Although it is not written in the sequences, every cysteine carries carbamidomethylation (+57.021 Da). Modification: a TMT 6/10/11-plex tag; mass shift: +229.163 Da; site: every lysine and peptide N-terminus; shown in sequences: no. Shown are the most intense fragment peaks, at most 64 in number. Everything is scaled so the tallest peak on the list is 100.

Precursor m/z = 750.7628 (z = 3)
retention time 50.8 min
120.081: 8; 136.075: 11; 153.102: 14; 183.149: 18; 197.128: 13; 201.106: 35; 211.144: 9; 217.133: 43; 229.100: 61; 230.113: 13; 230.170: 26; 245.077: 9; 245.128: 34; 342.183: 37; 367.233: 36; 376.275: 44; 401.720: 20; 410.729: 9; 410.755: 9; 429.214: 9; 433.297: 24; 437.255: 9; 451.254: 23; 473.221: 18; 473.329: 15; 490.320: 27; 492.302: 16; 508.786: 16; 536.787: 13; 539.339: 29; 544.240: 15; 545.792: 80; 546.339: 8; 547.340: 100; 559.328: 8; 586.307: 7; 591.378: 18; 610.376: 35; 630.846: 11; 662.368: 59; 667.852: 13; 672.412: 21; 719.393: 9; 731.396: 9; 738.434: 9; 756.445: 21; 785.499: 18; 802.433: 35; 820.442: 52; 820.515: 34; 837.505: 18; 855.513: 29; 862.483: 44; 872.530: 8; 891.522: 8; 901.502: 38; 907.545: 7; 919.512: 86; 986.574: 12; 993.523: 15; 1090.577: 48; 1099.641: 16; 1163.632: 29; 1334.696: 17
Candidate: EVTLLSGGLDESPIAYK
How sure: 99%
Calculated monoisotopic mass: 2249.2561 Da
Precursor error: +4.7 ppm
Cleavages seen: 10 of 16
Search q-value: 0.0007
Measured neutral mass: 2249.267 Da
Order not shown by the fragments: E1-T3, L9-E11, P13-I14
Annotation: y(1) +K = 376.275 | y(2) +Y = 539.339 | y(3) +A = 610.376 | y(5) +PI = 820.515 | y(5)++ = 410.755 | y(6) +S = 907.545 | b(3) +EVT = 559.328 | b(4) +L = 672.412 | b(5) +L = 785.499 | b(6) +S = 872.530 | b(8) +GG = 986.574 | Imm-Y = 136.075 | tag ion = 230.170
Likely interfering peptide: M(+15.99)ITAGTVPFPMLSDGGGK (3+), giving y(2) = 433.297 | y(3) = 490.320 | y(4) = 547.340 | y(5) = 662.368 | b(5) = 719.393 | b(6) = 820.442 | y(7) = 862.483 | b(7) = 919.512 | y(8) = 993.523 | y(9) = 1090.577 | b(9) = 1163.632 | y(11) = 1334.696

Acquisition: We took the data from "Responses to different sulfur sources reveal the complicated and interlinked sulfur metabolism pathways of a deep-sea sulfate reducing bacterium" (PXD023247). The biological material was derived from Oceanidesulfovibrio marinus. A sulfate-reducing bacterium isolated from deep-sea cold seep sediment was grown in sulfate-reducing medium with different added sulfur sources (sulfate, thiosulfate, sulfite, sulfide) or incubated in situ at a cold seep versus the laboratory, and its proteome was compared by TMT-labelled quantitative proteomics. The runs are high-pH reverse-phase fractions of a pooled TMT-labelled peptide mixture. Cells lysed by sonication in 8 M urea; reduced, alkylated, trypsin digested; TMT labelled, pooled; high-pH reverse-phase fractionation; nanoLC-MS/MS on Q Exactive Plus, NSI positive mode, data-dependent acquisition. Recorded for this sample: run type: fraction series; strain: CS1; material: cells. Protease: trypsin. Spectra were recorded on Q Exactive Plus using HCD fragmentation.